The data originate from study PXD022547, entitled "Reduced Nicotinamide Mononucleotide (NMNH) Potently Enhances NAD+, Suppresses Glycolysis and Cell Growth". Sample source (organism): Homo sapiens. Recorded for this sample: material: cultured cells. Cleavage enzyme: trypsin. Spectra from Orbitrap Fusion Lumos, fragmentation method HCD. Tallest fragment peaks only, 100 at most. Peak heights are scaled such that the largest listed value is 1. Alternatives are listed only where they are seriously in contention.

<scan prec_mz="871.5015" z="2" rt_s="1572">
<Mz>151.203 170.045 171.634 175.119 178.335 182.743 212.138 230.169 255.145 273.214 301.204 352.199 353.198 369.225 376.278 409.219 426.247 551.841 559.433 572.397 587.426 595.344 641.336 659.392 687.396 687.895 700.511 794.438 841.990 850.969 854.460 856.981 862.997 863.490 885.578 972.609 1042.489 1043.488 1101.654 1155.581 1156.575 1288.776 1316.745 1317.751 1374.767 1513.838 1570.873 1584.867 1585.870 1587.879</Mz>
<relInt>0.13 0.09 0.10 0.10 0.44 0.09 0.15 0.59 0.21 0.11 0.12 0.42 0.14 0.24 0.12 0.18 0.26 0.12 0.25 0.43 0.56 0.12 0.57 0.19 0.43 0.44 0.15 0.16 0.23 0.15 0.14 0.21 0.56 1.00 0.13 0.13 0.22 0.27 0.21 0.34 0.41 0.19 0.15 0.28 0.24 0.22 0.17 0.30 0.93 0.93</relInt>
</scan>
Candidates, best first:
#1 [TMT6plex]-K[TMT6plex]LGQSESQGPPR: 99%
Error: -0.2 ppm
Protein match: 26S proteasome non-ATPase regulatory subunit 9 (PSMD9, O00233)
Protein's organism: Homo sapiens
Residues whose order the peaks leave open: G3-Q4, S7-Q8
Labelled peaks: 175.119 = y1, 230.169 = tag ion, 255.145 = y2-NH3, 352.199 = y3-NH3, 369.225 = y3, 409.219 = y4-NH3, 426.247 = y4, 559.433 = a1, 587.426 = b1, 641.336 = y6, 687.396 = b9++, 687.895 = b9++ isotope, 700.511 = b2, 862.997 = precursor-NH3++, 885.578 = b4, 972.609 = b5, 1042.489 = y10, 1043.488 = y10 isotope, 1101.654 = b6, 1155.581 = y11, 1156.575 = y11 isotope, 1316.745 = b8